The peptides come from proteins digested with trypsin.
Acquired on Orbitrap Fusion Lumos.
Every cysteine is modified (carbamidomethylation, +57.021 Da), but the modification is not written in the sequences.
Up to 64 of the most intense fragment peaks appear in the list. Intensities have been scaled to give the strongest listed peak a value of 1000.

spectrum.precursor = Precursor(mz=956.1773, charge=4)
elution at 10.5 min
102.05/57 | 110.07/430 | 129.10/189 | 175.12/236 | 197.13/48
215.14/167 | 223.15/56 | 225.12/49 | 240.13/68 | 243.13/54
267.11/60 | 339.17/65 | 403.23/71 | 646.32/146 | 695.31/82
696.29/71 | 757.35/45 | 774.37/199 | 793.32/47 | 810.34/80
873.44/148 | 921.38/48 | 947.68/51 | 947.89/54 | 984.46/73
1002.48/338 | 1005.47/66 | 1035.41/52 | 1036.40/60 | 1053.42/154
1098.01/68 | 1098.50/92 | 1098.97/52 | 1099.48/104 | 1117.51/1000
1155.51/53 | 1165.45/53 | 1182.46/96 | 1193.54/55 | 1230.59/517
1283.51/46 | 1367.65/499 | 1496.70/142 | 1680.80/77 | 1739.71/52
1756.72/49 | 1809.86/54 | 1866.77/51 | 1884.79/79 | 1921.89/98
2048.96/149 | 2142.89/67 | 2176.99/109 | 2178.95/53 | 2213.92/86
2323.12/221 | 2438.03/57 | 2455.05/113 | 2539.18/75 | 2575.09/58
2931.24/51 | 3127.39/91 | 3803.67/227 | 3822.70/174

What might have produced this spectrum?
ELNSNHDGADETSEKEQQEAIEHIDEVQNEIDR, probability 0.99

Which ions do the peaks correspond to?
y9 = 1117.51, y10 = 1230.59, y11 = 1367.65, immonium H = 110.07, y8 = 1002.48, y1 = 175.12, y19 = 2323.12, y6 = 774.37, a2 = 215.14, b10 = 1053.42, y17-NH3 = 2048.96, y7 = 873.44, y5 = 646.32, y12 = 1496.70, b22 = 2455.05, y18-H2O = 2176.99, b11 = 1182.46, y27 = 3127.39, b6 = 695.31, b7 = 810.34, b17 = 1884.79, y21 = 2539.18, y3 = 403.23, y18^2 = 1098.01, b3-H2O = 339.17, int(EH) = 267.11, b10-NH3 = 1036.40, b23-NH3 = 2575.09, a1 = 102.05, b22-NH3 = 2438.03, y15 = 1809.86, b2 = 243.13, b16-NH3 = 1739.71, b10-H2O = 1035.41, b17-H2O = 1866.77, b26-H2O = 2931.24, b16 = 1756.72, b2-H2O = 225.12, b7-NH3 = 793.32, b12 = 1283.51, y6-NH3 = 757.35